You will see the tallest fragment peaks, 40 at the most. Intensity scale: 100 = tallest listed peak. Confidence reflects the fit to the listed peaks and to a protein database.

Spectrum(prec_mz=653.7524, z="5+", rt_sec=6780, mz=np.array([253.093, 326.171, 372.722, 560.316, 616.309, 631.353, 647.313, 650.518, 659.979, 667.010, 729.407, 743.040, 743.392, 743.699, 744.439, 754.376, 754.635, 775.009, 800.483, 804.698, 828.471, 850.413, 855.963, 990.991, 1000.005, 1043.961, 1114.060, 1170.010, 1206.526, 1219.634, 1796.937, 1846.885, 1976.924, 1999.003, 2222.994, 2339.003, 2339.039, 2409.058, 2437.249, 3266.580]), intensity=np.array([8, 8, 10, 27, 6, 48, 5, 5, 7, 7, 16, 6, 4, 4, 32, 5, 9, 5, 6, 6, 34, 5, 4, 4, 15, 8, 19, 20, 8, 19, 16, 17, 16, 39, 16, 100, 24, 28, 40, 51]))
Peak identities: y16 1796.937, y18 1999.003, y18++ 1000.005, y18+++ 667.010, y20++ 1114.060, y20+++ 743.040, y22 2437.249, b6 729.407, b7 828.471, y18-H2O++ 990.991, a7 800.483, int(PID) 326.171
Proposed sequence: MNRTILVPIDISDSELTQRVISHVEAEAK
Assignment confidence: 60%
Other contenders: none
Measured neutral mass: 3263.726 Da

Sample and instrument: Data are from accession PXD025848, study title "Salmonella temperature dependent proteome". The analysed material came from Salmonella enterica subsp. enterica serovar Typhimurium str. 14028S. Recorded for this sample: strain: 14028s (NCTC 12023); genotype: wild type; material: whole cell lysate; treatment: growth temperature 20 °C; medium: LB medium. Digestion: trypsin. The instrument used was Q Exactive.